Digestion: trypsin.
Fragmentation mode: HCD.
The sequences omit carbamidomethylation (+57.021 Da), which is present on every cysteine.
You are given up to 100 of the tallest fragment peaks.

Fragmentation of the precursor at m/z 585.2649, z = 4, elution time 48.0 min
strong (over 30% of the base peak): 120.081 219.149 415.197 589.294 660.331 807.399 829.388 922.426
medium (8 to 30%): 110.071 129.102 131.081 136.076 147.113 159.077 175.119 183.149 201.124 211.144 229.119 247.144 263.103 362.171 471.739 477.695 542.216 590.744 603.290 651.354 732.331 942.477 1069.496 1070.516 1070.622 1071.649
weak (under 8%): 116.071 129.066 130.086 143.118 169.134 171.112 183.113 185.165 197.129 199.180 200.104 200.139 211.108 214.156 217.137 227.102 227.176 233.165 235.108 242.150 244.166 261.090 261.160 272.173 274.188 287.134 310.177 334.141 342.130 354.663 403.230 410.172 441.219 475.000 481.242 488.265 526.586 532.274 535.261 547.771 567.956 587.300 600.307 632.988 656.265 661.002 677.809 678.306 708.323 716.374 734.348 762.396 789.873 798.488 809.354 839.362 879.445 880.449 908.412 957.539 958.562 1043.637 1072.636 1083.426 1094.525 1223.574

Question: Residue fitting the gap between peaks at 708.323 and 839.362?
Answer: The spacing comes out at 131.039. That corresponds to methionine (M), residue mass 131.040.

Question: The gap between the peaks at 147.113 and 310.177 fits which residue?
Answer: Between the peaks lies a gap of 163.064, matching tyrosine (Y), for which the residue mass is 163.063.

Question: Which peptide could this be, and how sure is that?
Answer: RNGHNEMDEPMFTQPLMYK
Chance of being right: 0.99
Could also be: none

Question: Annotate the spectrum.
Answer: 110.071 -> imm(H), 120.081 -> imm(F), 129.102 -> y1-H2O, 130.086 -> y1-NH3, 136.076 -> imm(Y), 147.113 -> y1, 310.177 -> y2, 354.663 -> b6^2+, 441.219 -> y3, 477.695 -> b8^2+, 542.216 -> b9^2+, 590.744 -> b10^2+, 651.354 -> y5, 656.265 -> b11^2+, 708.323 -> b6, 839.362 -> b7, 880.449 -> y7, 1083.426 -> b9

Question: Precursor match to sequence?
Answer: Taking 585.2658 as the calculated m/z, the error equals -1.5 ppm.

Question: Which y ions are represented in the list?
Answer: y1, y2, y3, y5 and y7.